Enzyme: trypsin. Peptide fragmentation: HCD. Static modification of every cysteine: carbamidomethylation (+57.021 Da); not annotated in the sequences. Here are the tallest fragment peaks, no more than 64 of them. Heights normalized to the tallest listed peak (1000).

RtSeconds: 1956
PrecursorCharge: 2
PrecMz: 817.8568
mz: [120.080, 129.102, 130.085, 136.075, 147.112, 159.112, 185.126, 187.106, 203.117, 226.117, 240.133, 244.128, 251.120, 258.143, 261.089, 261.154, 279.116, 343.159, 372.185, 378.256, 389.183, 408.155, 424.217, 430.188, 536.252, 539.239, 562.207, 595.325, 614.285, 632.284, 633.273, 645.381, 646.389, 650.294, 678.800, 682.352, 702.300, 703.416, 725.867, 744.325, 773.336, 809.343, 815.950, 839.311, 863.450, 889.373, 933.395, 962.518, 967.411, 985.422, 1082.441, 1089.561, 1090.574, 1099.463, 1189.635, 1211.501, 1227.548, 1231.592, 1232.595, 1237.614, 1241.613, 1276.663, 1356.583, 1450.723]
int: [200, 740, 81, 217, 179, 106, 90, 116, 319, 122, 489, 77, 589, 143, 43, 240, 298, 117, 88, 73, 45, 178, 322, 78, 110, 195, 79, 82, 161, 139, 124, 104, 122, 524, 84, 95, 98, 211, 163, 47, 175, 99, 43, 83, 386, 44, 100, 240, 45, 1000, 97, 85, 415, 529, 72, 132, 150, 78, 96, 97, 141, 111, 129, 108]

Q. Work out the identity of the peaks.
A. 147.112 (y1 +K) | 261.154 (y2 +N) | 424.217 (y3 +Y) | 539.239 (y4 +D) | 702.300 (y5 +Y) | 773.336 (y6 +A) | 985.422 (y8 +PD) | 1099.463 (y9 +N) | 1227.548 (y10 +K) | 614.285 (y10(2+)) | 1356.583 (y11 +E) | 678.800 (y11(2+)) | 744.325 (y12(2+) +M) | 279.116 (b2 +FM) | 408.155 (b3 +E) | 536.252 (b4 +K) | 650.294 (b5 +N) | 933.395 (b8 +PDA) | 1211.501 (b10 +YD) | 129.102 (y1-18) | 130.085 (y1-17) | 244.128 (y2-17) | 967.411 (y8-18) | 1082.441 (y9-17) | 632.284 (b5-18) | 633.273 (b5-17) | 251.120 (a2) | 809.343 (prec-17(2+)) | 240.133 (internal EK-18) | 258.143 (internal EK) | 261.089 (internal ME) | 372.185 (internal EKN) | 389.183 (internal MEK) | 562.207 (internal PDAYD) | 120.080 (F immonium) | 136.075 (Y immonium)

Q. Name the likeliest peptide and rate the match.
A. FMEKNPDAYDYNK
ID confidence: almost certain, 99%